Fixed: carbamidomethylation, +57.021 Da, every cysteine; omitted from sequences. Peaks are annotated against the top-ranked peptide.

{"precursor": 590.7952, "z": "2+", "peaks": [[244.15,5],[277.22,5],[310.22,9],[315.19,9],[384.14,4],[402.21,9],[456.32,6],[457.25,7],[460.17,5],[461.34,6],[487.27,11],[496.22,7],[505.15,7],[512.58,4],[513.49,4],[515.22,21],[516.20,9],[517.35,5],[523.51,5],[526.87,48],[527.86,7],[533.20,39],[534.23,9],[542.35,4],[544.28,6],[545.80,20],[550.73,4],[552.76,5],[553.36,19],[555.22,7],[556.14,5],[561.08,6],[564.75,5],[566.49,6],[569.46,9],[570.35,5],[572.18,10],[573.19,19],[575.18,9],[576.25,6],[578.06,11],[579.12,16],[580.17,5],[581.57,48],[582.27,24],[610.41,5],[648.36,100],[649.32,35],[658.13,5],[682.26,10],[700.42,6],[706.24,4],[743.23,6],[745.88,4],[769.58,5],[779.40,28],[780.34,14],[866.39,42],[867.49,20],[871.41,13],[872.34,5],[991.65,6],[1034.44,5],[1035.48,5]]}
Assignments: 310.22 = y2 | 648.36 = y5 | 779.40 = y6 | 866.39 = y7 | 526.87 = y8²⁺ | 555.22 = y9²⁺ | 315.19 = b3 | 402.21 = b4 | 533.20 = b5 | 743.23 = b7 | 871.41 = b8 | 1034.44 = b9 | 384.14 = b4-H2O | 515.22 = b5-H2O | 581.57 = precursor-H2O²⁺ | 516.20 = b5-H2O+i | 534.23 = b5+i | 649.32 = y5+i | 780.34 = y6+i | 867.49 = y7+i | 872.34 = b8+i
Peptide candidates:
* AGWSMPLQYK [0.99]
Molecular formula: C55H81N13O14S | Theoretical neutral mass: 1179.5747 Da | Bond coverage: 8 of 9 | Protein match: Aminomethyltransferase (KP509_22G062500, A0A8T2S6V1) | Protein positions: 65-74 | Species: Ceratopteris richardii | Neutral mass: 1179.576 Da | Stretches of unproven order: P6-L7

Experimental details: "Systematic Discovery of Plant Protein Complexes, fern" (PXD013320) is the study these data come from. Species: Ceratopteris richardii. Experimental condition: run type: fraction series; material: frond extract; extract: native extract, size exclusion chromatography. The digest was prepared with trypsin. Spectra from Orbitrap Fusion. Fragment m/z values are accurate only to about 0.5.